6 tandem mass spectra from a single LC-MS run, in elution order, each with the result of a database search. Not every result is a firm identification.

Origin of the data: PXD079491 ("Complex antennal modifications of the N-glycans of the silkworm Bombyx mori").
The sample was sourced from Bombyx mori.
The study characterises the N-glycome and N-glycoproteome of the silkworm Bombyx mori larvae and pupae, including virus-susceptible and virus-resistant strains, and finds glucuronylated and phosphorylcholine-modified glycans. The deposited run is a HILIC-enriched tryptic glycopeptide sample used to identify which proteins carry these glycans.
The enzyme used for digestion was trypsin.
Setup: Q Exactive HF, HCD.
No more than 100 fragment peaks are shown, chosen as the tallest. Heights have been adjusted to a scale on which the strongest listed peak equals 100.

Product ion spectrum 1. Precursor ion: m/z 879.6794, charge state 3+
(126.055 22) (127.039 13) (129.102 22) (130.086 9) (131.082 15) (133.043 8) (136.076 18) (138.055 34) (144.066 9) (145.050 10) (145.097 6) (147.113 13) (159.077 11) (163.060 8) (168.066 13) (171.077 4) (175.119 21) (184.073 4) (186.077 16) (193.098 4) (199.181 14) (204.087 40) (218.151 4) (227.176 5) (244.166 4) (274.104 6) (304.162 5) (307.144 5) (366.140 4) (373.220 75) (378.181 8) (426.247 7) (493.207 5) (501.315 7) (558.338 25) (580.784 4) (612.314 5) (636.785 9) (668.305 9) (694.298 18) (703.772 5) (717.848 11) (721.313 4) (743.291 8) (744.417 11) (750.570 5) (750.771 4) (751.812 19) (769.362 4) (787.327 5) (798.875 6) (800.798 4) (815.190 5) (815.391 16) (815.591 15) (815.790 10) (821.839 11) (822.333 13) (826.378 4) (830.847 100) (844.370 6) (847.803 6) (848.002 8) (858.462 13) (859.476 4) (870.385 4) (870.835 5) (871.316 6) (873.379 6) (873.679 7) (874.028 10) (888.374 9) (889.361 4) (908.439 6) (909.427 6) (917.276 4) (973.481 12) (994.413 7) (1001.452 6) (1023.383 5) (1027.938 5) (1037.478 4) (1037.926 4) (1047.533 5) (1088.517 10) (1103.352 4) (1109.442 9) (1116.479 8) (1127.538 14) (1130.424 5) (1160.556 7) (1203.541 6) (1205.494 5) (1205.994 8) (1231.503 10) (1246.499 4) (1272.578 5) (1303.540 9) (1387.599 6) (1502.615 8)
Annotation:
| m/z | ion |
|---|---|
| 147.113 | y1 |
| 218.151 | y2 |
| 378.181 | y3 |
| 493.207 | y4 |
| 721.313 | y6 |
| 994.413 | y9 |
| 1109.442 | y10 |
| 1246.499 | y11 |
| 703.772 | y12++ |
| 888.374 | b7 |
| 1001.452 | b8 |
| 1116.479 | b9 |
| 1231.503 | b10 |
| 1023.383 | b17++ |
| 1130.424 | b19++ |
| 129.102 | y1-H2O |
| 130.086 | y1-NH3 |
| 873.679 | precursor-H2O+++ |
| 133.043 | C(cam) immonium |
Best candidate: RDEVC[Carbamidomethyl]NNIN[Deamidated]DC[Carbamidomethyl]HDGTDEVDC[Carbamidomethyl]AK (very likely, 85%)
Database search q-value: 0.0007

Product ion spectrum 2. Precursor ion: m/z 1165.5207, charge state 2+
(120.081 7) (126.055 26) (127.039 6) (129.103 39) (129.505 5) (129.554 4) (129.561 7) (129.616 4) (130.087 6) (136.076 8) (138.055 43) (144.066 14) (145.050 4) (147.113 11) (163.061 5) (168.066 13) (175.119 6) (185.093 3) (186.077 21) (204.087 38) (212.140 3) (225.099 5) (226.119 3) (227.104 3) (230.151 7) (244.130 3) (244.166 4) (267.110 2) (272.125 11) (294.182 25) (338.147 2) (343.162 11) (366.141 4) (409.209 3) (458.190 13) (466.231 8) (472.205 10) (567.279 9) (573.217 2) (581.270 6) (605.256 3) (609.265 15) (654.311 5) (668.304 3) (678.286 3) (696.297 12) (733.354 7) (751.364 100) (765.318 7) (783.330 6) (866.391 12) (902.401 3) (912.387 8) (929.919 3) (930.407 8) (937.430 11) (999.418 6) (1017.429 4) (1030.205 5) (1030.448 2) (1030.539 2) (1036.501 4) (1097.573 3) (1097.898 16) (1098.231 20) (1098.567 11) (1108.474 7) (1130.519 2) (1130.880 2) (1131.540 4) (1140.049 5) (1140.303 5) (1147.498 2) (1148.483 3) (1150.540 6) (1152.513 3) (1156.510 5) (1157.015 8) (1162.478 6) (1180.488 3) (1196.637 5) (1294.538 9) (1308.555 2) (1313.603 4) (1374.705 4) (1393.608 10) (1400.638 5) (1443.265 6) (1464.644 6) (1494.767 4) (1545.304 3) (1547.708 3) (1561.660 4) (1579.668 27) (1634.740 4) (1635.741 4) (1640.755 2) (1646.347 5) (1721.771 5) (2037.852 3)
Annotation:
| m/z | ion |
|---|---|
| 147.113 | y1 |
| 294.182 | y2 |
| 409.209 | y3 |
| 466.231 | y4 |
| 567.279 | y5 |
| 654.311 | y6 |
| 751.364 | y7 |
| 866.391 | y8 |
| 937.430 | y9 |
| 1036.501 | y10 |
| 1150.540 | y11 |
| 1313.603 | y12 |
| 1400.638 | y13 |
| 1547.708 | y14 |
| 1634.740 | y15 |
| 1721.771 | y16 |
| 929.919 | y17++ |
| 272.125 | b2 |
| 343.162 | b3 |
| 472.205 | b4 |
| 609.265 | b5 |
| 696.297 | b6 |
| 783.330 | b7 |
| 930.407 | b8 |
| 1017.429 | b9 |
| 1180.488 | b10 |
| 1294.538 | b11 |
| 1393.608 | b12 |
| 1464.644 | b13 |
| 1579.668 | b14 |
| 130.087 | y1-NH3 |
| 733.354 | y7-H2O |
| 678.286 | b6-H2O |
| 765.318 | b7-H2O |
| 912.387 | b8-H2O |
| 999.418 | b9-H2O |
| 1162.478 | b10-H2O |
| 1561.660 | b14-H2O |
| 129.103 | a1 |
| 244.130 | a2 |
| 581.270 | a5 |
| 668.304 | a6 |
| 902.401 | a8 |
| 1156.510 | precursor-H2O++ |
| 1157.015 | precursor-NH3++ |
| 185.093 | internal PS |
| 225.099 | internal HS |
| 267.110 | internal EH |
| 338.147 | internal AEH |
| 458.190 | internal PSTGD |
| 605.256 | internal PSTGDF |
| 120.081 | F immonium |
| 136.076 | Y immonium |
| 1635.741 | y15 iso1 |
Best candidate: [Carbamidomethyl]-VDAEHSSFSYNVADPSTGDFK (likely, 70%)

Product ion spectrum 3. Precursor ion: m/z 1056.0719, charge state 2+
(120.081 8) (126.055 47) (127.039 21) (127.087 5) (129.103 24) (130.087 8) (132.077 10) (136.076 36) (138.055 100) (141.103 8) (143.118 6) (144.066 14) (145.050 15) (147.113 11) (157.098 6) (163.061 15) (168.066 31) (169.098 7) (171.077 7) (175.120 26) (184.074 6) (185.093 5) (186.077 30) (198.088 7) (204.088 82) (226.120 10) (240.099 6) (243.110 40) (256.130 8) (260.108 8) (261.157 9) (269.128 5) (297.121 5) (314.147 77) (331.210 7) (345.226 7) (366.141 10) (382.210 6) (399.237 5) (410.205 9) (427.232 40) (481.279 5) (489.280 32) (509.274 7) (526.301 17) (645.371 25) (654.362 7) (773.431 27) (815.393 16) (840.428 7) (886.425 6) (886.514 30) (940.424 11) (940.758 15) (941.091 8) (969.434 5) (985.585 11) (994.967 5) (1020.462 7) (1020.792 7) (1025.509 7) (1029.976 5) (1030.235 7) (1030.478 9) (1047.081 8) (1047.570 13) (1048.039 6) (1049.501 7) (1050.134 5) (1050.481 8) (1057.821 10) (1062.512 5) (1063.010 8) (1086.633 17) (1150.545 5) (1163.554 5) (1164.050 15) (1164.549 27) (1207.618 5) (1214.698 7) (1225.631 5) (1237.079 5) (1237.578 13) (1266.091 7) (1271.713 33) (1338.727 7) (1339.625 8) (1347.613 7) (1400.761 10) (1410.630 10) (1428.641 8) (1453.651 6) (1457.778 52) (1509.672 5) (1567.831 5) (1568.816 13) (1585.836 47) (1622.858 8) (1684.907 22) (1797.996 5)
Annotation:
| m/z | ion |
|---|---|
| 175.120 | y1 |
| 331.210 | y3 |
| 489.280 | y5 |
| 645.371 | y7 |
| 773.431 | y8 |
| 886.514 | y9 |
| 985.585 | y10 |
| 1086.633 | y11 |
| 1214.698 | y12 |
| 1271.713 | y13 |
| 1400.761 | y14 |
| 1457.778 | y15 |
| 1585.836 | y16 |
| 1684.907 | y17 |
| 1797.996 | y18 |
| 243.110 | b2 |
| 314.147 | b3 |
| 427.232 | b4 |
| 526.301 | b5 |
| 654.362 | b6 |
| 840.428 | b8 |
| 1025.509 | b10 |
| 1225.631 | b12 |
| 1622.858 | b16 |
| 1567.831 | y16-H2O |
| 1568.816 | y16-NH3 |
| 297.121 | b3-NH3 |
| 410.205 | b4-NH3 |
| 509.274 | b5-NH3 |
| 1207.618 | b12-H2O |
| 399.237 | a4 |
| 129.103 | internal GV-CO |
| 157.098 | internal GV |
Best candidate: [Carbamidomethyl]-GQALVQGEGQTVIQGVGTGVR (likely, 65%)

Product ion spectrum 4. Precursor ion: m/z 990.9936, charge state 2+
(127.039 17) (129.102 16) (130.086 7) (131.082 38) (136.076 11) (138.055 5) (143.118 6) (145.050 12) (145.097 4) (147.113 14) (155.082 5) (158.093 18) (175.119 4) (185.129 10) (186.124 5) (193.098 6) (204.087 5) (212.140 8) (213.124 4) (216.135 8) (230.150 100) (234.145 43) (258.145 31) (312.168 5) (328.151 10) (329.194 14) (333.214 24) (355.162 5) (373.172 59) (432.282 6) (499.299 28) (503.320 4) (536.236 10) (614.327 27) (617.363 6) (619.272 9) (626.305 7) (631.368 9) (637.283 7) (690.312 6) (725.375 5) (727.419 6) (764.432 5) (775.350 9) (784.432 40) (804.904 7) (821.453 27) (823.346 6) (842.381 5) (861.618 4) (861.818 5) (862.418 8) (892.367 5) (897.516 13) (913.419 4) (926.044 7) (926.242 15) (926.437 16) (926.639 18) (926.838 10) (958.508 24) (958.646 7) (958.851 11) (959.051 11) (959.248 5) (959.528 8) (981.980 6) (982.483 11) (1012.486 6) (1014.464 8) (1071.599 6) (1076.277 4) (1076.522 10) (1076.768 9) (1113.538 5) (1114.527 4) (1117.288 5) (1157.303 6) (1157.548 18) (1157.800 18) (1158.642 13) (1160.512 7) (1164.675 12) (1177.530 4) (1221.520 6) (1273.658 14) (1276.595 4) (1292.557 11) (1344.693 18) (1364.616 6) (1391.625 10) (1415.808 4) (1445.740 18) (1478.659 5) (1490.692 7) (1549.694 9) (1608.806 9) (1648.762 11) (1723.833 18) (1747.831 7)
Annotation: none
Best candidate: no reliable match

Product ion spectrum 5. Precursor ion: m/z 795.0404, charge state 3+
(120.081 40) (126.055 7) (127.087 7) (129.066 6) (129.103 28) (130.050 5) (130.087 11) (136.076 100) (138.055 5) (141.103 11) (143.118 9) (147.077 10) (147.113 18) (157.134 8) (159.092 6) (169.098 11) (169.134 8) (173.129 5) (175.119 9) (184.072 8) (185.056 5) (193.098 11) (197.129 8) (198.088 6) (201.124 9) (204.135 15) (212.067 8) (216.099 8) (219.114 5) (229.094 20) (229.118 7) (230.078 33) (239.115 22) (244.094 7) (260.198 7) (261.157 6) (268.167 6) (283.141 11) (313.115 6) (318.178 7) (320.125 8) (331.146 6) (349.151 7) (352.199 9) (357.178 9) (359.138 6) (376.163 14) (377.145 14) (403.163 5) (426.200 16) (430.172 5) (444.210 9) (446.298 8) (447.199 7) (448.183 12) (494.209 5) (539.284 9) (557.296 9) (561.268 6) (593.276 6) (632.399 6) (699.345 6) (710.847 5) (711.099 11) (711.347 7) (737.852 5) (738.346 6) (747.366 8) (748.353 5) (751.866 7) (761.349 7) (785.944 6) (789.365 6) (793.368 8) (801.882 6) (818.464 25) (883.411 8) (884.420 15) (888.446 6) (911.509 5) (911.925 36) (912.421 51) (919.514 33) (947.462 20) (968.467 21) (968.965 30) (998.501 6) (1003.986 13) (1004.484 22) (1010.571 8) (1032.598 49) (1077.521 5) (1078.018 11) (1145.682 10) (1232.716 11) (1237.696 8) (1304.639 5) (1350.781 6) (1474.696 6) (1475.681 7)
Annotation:
| m/z | ion |
|---|---|
| 147.113 | y1 |
| 204.135 | y2 |
| 318.178 | y3 |
| 747.366 | y7 |
| 884.420 | y8 |
| 1474.696 | y14 |
| 737.852 | y14++ |
| 801.882 | y15++ |
| 883.411 | y16++ |
| 911.925 | y17++ |
| 968.467 | y18++ |
| 1003.986 | y19++ |
| 1077.521 | y20++ |
| 230.078 | b2 |
| 377.145 | b3 |
| 448.183 | b4 |
| 561.268 | b5 |
| 129.103 | y1-H2O |
| 130.087 | y1-NH3 |
| 793.368 | y15-NH3++ |
| 212.067 | b2-H2O |
| 359.138 | b3-H2O |
| 430.172 | b4-H2O |
| 349.151 | a3 |
| 789.365 | precursor-NH3+++ |
| 320.125 | internal GDF |
| 352.199 | internal LHT |
| 120.081 | F immonium |
| 136.076 | Y immonium |
| 912.421 | y17++ iso1 |
| 968.965 | y18++ iso1 |
| 1004.484 | y19++ iso1 |
| 1078.018 | y20++ iso1 |
Best candidate: N[Deamidated]NFALGYQSGDFALHTNVDNGK (toss-up, 50%); NN[Deamidated]FALGYQSGDFALHTNVDNGK (long shot, 35%); NNFALGYQSGDFALHTNVDNGK picked at isotope +1 (long shot, 10%)
From protein: Voltage-dependent anion-selective channel protein 3 (101739703, A0A8R2APP9)
Residues: 250-271

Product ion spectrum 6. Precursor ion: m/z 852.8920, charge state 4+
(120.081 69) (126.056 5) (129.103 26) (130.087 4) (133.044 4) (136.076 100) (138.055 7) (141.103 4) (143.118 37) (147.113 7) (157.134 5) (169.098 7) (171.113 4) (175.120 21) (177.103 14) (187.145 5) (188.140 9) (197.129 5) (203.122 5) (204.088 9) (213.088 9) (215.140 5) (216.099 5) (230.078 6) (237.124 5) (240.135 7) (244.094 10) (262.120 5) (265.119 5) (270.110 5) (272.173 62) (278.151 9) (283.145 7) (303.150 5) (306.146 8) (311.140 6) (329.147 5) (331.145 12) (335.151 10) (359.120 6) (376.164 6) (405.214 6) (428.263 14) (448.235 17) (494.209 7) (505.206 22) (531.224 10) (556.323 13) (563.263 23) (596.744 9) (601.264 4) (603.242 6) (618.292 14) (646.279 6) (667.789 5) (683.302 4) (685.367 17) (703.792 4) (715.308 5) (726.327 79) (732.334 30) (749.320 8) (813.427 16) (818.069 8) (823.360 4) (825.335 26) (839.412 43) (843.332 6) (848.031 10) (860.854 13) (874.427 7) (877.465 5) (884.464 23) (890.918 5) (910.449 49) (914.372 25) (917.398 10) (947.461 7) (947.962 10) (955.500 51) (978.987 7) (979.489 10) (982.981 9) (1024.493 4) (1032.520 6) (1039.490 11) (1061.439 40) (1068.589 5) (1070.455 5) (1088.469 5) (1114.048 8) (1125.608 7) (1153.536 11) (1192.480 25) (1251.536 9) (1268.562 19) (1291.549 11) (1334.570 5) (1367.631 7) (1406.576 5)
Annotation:
| m/z | ion |
|---|---|
| 175.120 | y1 |
| 272.173 | y2 |
| 428.263 | y4 |
| 556.323 | y5 |
| 685.367 | y6 |
| 813.427 | y7 |
| 884.464 | y8 |
| 955.500 | y9 |
| 1068.589 | y10 |
| 1125.608 | y11 |
| 947.461 | y17++ |
| 262.120 | b2 |
| 376.164 | b3 |
| 505.206 | b4 |
| 618.292 | b5 |
| 732.334 | b6 |
| 1088.469 | b10 |
| 1251.536 | b11 |
| 601.264 | b5-NH3 |
| 715.308 | b6-NH3 |
| 1070.455 | b10-H2O |
| 1334.570 | b12-H2O |
| 177.103 | a1 |
| 270.110 | internal PDG |
| 329.147 | internal AQE |
| 120.081 | F immonium |
| 136.076 | Y immonium |
| 947.962 | y17++ iso1 |
Best candidate: [Carbamidomethyl]-FGNEINPDGSYTYFYETNNGIAAQEQGVPR (toss-up, 55%)